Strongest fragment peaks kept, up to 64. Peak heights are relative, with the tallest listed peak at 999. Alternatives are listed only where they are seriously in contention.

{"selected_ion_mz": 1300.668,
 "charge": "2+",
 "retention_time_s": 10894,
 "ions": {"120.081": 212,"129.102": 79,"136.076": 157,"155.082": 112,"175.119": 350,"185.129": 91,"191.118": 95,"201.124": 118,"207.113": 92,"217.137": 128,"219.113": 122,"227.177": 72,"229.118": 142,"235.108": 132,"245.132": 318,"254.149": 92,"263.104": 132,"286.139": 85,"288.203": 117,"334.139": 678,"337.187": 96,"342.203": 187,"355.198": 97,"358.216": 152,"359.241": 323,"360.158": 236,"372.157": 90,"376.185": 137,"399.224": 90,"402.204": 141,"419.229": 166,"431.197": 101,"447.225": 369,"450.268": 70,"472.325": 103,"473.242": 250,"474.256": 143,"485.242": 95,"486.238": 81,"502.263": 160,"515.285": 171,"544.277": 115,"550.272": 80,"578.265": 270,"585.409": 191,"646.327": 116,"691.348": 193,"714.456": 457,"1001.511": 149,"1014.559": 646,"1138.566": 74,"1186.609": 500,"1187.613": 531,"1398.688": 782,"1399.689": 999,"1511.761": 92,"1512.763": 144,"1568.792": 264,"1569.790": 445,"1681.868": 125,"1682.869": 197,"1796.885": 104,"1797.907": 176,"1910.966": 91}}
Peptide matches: {"AFDLMLLDLGLPDGDGQDELIALR": "99%"}
Share of listed intensity explained: 80%; Backbone bonds with an ion: 17 of 23; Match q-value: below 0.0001; Protein: DNA-binding response regulator (rppA, B2KNV7); Protein positions: 44-67; Taxon: Proteus mirabilis; Measured neutral mass: 2599.321 Da
What each peak is: imm(F) = 120.081, y1 = 175.119, int(IA) = 185.129, a2 = 191.118, int(DL-CO) = 201.124, int(LM-CO) = 217.137, b2 = 219.113, int(LL) = 227.177, int(DL) = 229.118, int(FD-CO) = 235.108, int(LM) = 245.132, int(FD) = 263.104, int(DLG) = 286.139, y2 = 288.203, b3 = 334.139, int(LLD) = 342.203, int(LML) = 358.216, y3 = 359.241, int(DLM) = 360.158, int(FDL) = 376.185, int(LDLG) = 399.224, a4 = 419.229, b4 = 447.225, y4 = 472.325, int(DLML) = 473.242, a5 = 550.272, b5 = 578.265, y5 = 585.409, b6 = 691.348, y6 = 714.456, y9 = 1014.559, y11 = 1186.609, y11 iso1 = 1187.613, y13 = 1398.688, y13 iso1 = 1399.689, y14 = 1511.761, y14 iso1 = 1512.763, y15 = 1568.792, y15 iso1 = 1569.790, y16 = 1681.868, y16 iso1 = 1682.869

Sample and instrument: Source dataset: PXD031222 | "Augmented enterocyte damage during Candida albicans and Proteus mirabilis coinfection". Species listed for the study: Candida albicans and Proteus mirabilis HI4320. Experimental condition: strain: HI4320; medium: KBM cell culture medium; treatment: none (unconditioned medium); time: 5 h. enzyme=trypsin. MS used: Q Exactive HF.